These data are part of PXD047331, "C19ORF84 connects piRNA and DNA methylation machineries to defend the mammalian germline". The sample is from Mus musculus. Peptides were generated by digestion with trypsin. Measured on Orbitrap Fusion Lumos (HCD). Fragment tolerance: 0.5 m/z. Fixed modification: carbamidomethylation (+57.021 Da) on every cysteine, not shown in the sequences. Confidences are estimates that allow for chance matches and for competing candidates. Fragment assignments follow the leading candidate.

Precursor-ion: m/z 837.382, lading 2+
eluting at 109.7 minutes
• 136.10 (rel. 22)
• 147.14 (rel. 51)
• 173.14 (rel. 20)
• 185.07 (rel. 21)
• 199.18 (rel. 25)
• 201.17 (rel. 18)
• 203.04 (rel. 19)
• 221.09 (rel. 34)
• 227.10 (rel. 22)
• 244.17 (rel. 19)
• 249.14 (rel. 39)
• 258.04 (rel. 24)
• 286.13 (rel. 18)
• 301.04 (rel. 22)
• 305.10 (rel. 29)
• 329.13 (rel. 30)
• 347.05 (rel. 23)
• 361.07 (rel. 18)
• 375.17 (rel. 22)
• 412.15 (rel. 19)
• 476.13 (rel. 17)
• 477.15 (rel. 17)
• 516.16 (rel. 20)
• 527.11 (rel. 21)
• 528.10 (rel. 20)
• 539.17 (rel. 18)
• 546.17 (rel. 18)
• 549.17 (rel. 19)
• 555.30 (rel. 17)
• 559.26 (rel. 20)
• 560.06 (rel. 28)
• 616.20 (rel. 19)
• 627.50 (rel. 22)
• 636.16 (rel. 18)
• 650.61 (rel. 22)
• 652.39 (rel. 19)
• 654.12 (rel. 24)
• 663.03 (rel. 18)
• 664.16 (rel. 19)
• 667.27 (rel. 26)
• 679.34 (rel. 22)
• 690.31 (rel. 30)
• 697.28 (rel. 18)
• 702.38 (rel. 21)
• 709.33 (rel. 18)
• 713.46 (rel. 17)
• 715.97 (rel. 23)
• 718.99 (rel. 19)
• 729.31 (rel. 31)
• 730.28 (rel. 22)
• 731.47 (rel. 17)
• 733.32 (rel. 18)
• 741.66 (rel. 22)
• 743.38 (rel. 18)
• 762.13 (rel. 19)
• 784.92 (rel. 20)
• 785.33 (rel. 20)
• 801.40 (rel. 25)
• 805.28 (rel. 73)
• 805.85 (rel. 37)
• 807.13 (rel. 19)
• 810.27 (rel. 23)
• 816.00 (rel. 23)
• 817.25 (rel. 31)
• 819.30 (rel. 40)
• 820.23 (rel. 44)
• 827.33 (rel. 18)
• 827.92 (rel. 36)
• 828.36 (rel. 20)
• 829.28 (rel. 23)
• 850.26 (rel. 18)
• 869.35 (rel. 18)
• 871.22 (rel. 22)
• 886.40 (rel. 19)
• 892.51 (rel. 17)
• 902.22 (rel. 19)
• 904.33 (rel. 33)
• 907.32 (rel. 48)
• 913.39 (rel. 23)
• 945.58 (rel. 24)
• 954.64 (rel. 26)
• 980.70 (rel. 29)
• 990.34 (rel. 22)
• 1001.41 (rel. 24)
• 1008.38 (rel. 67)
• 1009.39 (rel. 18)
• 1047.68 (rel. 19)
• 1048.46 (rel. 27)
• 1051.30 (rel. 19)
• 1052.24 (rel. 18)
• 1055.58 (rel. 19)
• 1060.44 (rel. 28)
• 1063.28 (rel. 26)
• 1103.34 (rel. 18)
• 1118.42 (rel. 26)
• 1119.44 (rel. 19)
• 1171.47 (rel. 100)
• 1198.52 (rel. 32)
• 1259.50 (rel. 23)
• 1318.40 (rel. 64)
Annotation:
a2: 221.09
b2: 249.14
y3: 361.07
b4: 476.13
y6: 690.31
y12^2+: 713.46
y7: 805.28
precursor-18^2+: 827.92
b7: 869.35
y8-18: 886.40
y8: 904.33
y10: 1198.52
Sequence: TFLNM[Oxidation]FVDSNQDAR (90%)
Molecular formula: C71H108N20O25S | Theoretical neutral mass: 1672.7515 Da | Share of listed intensity explained: 14% | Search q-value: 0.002 | From protein: Mediator of RNA polymerase II transcription subunit 14 (Med14, A2ABV5) | Location: 967-980 | Taxon: Mus musculus | Precursor neutral mass: 1672.749 Da | Stretches of unproven order: T1-F2, L3-N4, M5-F6, S9-Q11, D12-R14